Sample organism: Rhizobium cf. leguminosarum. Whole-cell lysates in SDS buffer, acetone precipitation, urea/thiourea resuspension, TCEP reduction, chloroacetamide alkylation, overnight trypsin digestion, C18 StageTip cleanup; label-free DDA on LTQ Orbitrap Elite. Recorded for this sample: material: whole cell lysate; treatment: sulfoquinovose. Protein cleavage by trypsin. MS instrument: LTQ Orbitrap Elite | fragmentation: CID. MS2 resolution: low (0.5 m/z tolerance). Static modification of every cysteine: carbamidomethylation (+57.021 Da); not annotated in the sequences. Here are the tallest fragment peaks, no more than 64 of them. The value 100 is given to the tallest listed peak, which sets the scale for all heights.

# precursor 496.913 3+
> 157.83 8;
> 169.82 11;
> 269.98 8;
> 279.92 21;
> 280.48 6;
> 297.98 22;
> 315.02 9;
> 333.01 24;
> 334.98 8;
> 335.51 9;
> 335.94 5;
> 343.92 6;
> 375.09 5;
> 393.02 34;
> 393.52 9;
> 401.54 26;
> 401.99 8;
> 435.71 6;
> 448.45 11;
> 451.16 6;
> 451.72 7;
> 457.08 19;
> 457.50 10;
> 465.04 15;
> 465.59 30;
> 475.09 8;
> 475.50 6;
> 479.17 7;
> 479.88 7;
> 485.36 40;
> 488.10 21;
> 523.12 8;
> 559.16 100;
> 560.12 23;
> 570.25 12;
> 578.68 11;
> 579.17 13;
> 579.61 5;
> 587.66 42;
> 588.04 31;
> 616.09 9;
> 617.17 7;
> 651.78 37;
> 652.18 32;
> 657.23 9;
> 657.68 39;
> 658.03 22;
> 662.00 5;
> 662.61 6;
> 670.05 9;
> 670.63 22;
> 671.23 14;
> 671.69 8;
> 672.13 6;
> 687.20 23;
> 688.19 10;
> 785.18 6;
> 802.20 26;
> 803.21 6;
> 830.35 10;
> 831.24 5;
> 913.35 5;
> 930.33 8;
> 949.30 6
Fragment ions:
333.01  y2
559.16  y4
949.30  y7
475.09  y7(2+)
587.66  y9(2+)
651.78  y10(2+)
315.02  b2
930.33  b7
465.59  b7(2+)
297.98  b2-NH3
523.12  b4-NH3
401.54  y6(2+) or b6(2+)
457.08  b7-NH3(2+) or b7-H2O(2+)
578.68  b9(2+) or y9-H2O(2+)
687.20  y5 or b5
802.20  y6 or b6
560.12  y4 M+1
Leading candidate: WKPQFDQPEWK - 0.99
Modifications: none
Formula: C72H97N17O18
Monoisotopic mass: 1487.7197 Da
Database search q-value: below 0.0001
Observed mass: 1487.717 Da